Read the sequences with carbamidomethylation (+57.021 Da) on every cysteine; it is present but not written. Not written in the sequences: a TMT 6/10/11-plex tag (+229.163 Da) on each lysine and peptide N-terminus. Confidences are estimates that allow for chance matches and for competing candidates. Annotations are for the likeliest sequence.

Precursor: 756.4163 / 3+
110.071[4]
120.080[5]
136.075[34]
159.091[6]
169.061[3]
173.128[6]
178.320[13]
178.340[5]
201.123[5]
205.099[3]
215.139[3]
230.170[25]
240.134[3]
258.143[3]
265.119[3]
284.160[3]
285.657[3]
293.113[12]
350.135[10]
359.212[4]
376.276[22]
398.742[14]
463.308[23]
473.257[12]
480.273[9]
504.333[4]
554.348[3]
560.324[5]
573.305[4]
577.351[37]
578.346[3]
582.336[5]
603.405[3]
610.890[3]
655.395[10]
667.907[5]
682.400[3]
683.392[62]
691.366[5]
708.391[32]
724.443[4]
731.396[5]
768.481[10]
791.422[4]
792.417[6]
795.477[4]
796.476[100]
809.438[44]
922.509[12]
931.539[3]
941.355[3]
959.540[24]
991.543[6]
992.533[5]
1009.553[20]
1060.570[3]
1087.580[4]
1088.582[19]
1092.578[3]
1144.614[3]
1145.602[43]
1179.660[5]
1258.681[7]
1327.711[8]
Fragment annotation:
796.48,b6
683.39,b5
809.44,y5
1145.60,b9
577.35,y3
136.08,imm(Y)
708.39,y4
230.17,intact tag
959.54,b7
463.31,y2
376.28,y1
1009.55,y7
1088.58,b8
293.11,int YE
473.26,b3
350.14,int YEG
655.40,a5
768.48,a6
1327.71,b11-H2O
1258.68,b10
792.42,y5-NH3
991.54,y7-H2O
173.13,int IS-CO
560.32,y3-NH3
201.12,int IS
691.37,y4-NH3
1179.66,y9
992.53,y7-NH3
359.21,b1
791.42,y5-H2O
258.14,int GIS
265.12,int YE-CO
240.13,int GIS-H2O
931.54,a7
215.14,int LT
Best hit: EGGPLLYEGISLTMNSK
Confidence: near certain, 99%
Modified residues: only the fixed ones | Calculated mass: 2266.2285 Da | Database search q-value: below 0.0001 | Source protein: Prolyl 3-hydroxylase 1 (P3H1, Q32P28) | Position in protein: 448-464 | Organism: Homo sapiens | Measured neutral mass: 2266.227 Da

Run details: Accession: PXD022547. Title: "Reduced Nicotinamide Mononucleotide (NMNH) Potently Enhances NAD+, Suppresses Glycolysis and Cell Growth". Sample source (organism): Homo sapiens. Proteins extracted in 8 M urea, reduced, alkylated, trypsin digested 14 h, TMT sixplex labelled, pooled, desalted, HPLC fractionated; nano-LC-MS/MS on Orbitrap Fusion Lumos in data-dependent acquisition. Conditions of this sample: material: cultured cells. Enzyme used for proteolysis: trypsin. Instrument: Orbitrap Fusion Lumos; fragmentation: HCD.